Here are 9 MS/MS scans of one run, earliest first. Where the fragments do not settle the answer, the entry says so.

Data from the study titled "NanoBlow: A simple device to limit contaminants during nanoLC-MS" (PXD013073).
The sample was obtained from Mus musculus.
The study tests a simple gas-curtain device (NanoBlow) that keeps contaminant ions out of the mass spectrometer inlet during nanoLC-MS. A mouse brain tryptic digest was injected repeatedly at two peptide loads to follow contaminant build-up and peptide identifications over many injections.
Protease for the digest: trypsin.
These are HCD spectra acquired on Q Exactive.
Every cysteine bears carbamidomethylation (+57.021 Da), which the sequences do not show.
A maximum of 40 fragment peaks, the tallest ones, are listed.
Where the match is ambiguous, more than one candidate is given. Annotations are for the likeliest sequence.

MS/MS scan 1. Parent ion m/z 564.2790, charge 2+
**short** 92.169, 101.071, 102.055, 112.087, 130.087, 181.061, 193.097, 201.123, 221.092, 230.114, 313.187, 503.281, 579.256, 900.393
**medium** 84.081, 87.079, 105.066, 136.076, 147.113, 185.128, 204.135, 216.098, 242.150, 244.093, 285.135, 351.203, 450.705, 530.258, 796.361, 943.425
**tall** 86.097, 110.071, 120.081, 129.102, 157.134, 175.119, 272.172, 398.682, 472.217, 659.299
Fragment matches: 272.172 [y2], 86.097 [imm L/I], 157.134 [a2], 110.071 [imm H], 398.682 [y6²⁺], 175.119 [y1], 472.217 [y7²⁺], 120.081 [imm F], 659.299 [y5], 185.128 [b2], 796.361 [y6], 285.135 [internal-FH], 943.425 [y7], 530.258 [y4], 112.087 [imm R-NH3], 102.055 [imm E]
Top hit: AIFHEEEPR (secure, 99%)
Formula: C50H74N14O16; Precursor mass error: +2.4 ppm; Intensity explained: 62%; Residues the ladder does not order: A1-I2

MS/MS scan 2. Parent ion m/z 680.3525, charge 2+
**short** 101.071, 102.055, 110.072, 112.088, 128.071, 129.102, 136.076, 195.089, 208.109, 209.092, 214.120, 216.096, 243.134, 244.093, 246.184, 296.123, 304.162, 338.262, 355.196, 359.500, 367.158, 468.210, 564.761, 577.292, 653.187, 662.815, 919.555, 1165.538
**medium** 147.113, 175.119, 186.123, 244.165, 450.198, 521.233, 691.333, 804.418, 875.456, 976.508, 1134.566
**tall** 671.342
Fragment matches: 671.342 [parent-H2O²⁺], 976.508 [y9], 875.456 [y8], 175.119 [y1], 691.333 [y6], 804.418 [y7], 1134.566 [y11], 208.109 [b2-H2O], 101.071 [a1], 577.292 [y5], 296.123 [b3-NH3], 102.055 [imm E], 468.210 [b5-NH3], 304.162 [y2], 367.158 [b4-NH3], 209.092 [b2-NH3], 216.096 [internal-NT], 112.088 [imm R-NH3]
Top hit: QPSATALNTTAER (secure, 99%)
Formula: C55H94N18O22; Precursor mass error: +8.4 ppm; Intensity explained: 58%; Residues the ladder does not order: Q1-P2, S3-A4, T9-A11

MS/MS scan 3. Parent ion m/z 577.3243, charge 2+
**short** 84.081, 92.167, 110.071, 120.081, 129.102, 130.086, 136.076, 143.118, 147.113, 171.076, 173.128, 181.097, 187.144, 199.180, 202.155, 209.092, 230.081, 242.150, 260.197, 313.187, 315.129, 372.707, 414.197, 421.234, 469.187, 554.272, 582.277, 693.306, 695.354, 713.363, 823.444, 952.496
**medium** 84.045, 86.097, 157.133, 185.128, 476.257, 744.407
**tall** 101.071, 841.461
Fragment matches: 101.071 [imm Q], 841.461 [y7], 157.133 [a2], 86.097 [imm L/I], 84.045 [imm Q-NH3], 185.128 [b2], 744.407 [y6], 421.234 [y7²⁺], 147.113 [y1], 313.187 [b3], 129.102 [y1-H2O], 84.081 [imm K-NH3], 242.150 [internal-LQ], 372.707 [y6²⁺], 130.086 [y1-NH3], 952.496 [y8-NH3], 695.354 [internal-PPCNLL], 260.197 [y2], 469.187 [internal-PPCN]
Top hit: ALQPPCNLLK (secure, 99%)
Formula: C51H88N14O14S; Precursor mass error: +1.3 ppm; Intensity explained: 80%; Residues the ladder does not order: A1-L2, P5-L8

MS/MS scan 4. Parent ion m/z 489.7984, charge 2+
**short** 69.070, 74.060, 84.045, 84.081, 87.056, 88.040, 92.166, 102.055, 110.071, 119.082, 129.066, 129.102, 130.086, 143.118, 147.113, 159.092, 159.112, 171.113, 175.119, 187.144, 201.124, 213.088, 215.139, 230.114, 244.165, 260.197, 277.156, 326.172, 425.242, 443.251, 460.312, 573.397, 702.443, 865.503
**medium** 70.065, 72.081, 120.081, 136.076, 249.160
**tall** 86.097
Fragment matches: 86.097 [imm L/I], 136.076 [imm Y], 249.160 [a2], 72.081 [imm V], 702.443 [y6], 147.113 [y1], 865.503 [y7], 84.081 [imm K-NH3], 129.102 [y1-H2O], 84.045 [imm E-H2O], 74.060 [imm T], 102.055 [imm E], 130.086 [y1-NH3], 260.197 [y2], 201.124 [internal-TV], 277.156 [b2], 215.139 [internal-LT], 573.397 [y5], 443.251 [internal-ELTV], 187.144 [internal-LT-CO], 460.312 [y4]
Top hit: IYELTVLK (secure, 99%)
Formula: C47H79N9O13; Precursor mass error: +2.6 ppm; Intensity explained: 70%; Residues the ladder does not order: T5-V6

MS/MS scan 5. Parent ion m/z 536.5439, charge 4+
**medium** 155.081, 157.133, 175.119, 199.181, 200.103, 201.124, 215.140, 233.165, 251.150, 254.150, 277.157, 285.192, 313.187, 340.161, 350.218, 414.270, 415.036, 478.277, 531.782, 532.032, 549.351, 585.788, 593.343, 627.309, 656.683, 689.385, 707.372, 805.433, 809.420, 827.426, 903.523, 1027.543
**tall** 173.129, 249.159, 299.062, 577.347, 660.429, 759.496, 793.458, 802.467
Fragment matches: 577.347 [b6], 251.150 [b2], 1027.543 [y9], 827.426 [y7], 627.309 [y5], 809.420 [y7-H2O], 350.218 [b3], 549.351 [a6], 340.161 [internal-PGGQ]
Top hit: LHVVGAPGGQSLSLSLDDLHK (probable, 90%)
Formula: C94H155N27O30; Precursor mass error: +1.5 ppm; Intensity explained: 23%; Residues the ladder does not order: L1-H2, V4-A6, P7-L12, S13-L14, S15-L16, D17-K21

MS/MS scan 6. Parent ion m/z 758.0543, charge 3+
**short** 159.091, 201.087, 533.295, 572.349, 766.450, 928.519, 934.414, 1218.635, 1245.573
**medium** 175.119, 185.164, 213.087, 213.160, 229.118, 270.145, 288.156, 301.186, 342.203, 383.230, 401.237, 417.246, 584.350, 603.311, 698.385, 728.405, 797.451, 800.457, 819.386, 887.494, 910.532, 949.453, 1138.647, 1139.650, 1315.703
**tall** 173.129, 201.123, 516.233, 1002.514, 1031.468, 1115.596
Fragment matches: 728.405 [y7], 175.119 [y1], 584.350 [y5], 201.087 [b2], 928.519 [y9]
Top hit: EALAAPMQSGPGSFTVGSPAQLR (uncertain, 60%)

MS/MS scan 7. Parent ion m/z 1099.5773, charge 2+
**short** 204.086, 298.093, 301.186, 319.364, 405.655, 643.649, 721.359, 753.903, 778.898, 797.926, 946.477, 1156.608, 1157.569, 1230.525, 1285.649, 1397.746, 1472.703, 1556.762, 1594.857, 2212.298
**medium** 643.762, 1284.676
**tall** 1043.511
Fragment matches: 1043.511 [y8], 1284.676 [y11], 1397.746 [y12], 1156.608 [y9], 946.477 [y7], 721.359 [y5]
Top hit: TLSLSGNQLGALPPQLCCLR (probable, 90%)
Formula: C93H160N28O29S2; Precursor mass error: +2.4 ppm; Intensity explained: 54%; Residues the ladder does not order: T1-Q8, G10-A11, P14-Q15, L16-R20

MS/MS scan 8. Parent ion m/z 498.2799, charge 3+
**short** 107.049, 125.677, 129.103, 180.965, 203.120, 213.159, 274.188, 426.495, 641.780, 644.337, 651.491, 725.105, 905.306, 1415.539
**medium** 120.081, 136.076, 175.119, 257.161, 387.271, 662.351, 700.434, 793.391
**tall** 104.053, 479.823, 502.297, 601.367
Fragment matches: 601.367 [y5], 502.297 [y4], 104.053 [imm M], 387.271 [y3], 700.434 [y6], 120.081 [imm F], 662.351 [b6], 793.391 [b7], 175.119 [y1], 257.161 [y2-NH3], 644.337 [b6-H2O], 274.188 [y2], 213.159 [internal-IV]
Top hit: DKSFLAMVVDIVR (secure, 98%)
Formula: C67H113N17O19S; Precursor mass error: +4.0 ppm; Intensity explained: 72%; Residues the ladder does not order: D1-A6

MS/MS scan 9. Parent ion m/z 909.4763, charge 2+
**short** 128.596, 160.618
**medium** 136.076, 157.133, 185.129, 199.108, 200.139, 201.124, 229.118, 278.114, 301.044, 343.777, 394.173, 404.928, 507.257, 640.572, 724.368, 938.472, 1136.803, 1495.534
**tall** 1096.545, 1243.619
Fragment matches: 1243.619 [y11], 1096.545 [y10], 938.472 [y8], 278.114 [internal-YN], 507.257 [y4], 201.124 [internal-LS], 136.076 [imm Y], 394.173 [y3], 185.129 [b2], 157.133 [a2]
Top hit: ALYNIFSAFGNILSCK (probable, 90%)
Formula: C84H128N20O23S; Precursor mass error: +10.9 ppm; Intensity explained: 62%; Residues the ladder does not order: A1-L2, Y3-I5, S7-A8, F9-I12, S14-K16